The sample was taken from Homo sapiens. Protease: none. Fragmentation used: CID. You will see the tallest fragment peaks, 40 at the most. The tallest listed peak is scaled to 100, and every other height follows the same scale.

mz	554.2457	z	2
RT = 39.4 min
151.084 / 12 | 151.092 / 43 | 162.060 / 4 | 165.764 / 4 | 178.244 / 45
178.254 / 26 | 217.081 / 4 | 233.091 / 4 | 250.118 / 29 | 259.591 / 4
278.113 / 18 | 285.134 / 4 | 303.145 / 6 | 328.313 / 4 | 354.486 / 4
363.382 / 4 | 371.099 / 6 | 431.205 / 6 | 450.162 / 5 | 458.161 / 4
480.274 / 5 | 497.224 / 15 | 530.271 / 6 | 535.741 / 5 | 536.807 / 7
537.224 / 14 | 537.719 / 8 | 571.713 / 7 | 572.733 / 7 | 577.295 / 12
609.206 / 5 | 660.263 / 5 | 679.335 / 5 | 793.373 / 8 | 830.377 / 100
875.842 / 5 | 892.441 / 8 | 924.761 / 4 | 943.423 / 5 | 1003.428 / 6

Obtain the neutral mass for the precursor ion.
The expression (m/z − 1.00728) × 2 evaluates to 1106.477 Da.

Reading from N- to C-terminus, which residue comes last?
F (phenylalanine).

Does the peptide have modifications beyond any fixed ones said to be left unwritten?
No, nothing to report.

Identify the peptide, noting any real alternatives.
NYGDQVQHF, very high

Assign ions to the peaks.
* 250.118 = a2
* 278.113 = b2
* 285.134 = y2-H2O
* 303.145 = y2
* 431.205 = y3
* 450.162 = b4
* 497.224 = y8²⁺
* 530.271 = y4
* 660.263 = b6-NH3
* 830.377 = y7